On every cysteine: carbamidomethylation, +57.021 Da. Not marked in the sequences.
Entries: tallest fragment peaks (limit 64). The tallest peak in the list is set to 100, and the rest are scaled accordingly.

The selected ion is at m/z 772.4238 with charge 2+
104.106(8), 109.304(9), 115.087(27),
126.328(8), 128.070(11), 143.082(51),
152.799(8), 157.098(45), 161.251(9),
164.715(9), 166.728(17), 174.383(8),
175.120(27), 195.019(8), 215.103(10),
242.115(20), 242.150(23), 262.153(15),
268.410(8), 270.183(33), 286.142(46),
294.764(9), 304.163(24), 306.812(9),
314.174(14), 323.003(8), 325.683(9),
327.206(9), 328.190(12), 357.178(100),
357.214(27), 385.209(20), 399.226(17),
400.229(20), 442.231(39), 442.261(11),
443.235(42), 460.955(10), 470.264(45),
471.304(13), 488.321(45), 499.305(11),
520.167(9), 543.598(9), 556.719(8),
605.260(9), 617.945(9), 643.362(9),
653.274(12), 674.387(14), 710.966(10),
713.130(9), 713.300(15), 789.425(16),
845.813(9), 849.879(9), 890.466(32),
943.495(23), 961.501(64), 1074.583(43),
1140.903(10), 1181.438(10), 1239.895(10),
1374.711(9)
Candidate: (+43.01)-VVDLLATDADIISR, 99%
Modifications: carbamylation on the N-terminus
Monoisotopic mass: 1542.8253 Da
Error: +5.0 ppm
Matched intensity: 43%
Bond coverage: 10 of 13
Measured neutral mass: 1542.833 Da
Order taken from the database: T7-D8, A9-D10
Fragment annotation:
- 357.178: b3+
- 961.501: y9+
- 143.082: b1+
- 488.321: y4+
- 470.264: b4+
- 1074.583: y10+
- 890.466: y8+
- 115.087: a1+
- 175.120: y1+
- 943.495: y9-H2O+
- 242.150: b2+
- 262.153: y2+
- 674.387: y6+
- 328.190: int. VDL
- 215.103: int. VD

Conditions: Taxonomy: Homo sapiens. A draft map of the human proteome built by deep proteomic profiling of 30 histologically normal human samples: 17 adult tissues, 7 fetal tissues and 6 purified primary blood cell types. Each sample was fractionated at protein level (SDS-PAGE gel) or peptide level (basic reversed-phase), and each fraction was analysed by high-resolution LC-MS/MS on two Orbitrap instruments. Sample details: clinical group: histologically normal; time: adult; material: heart; extract: basic reversed-phase peptide fractionation; method: basic reversed-phase fractionation, LTQ Orbitrap Velos; fraction: 22. Protein digestion was performed with trypsin. The method of fragmentation was HCD.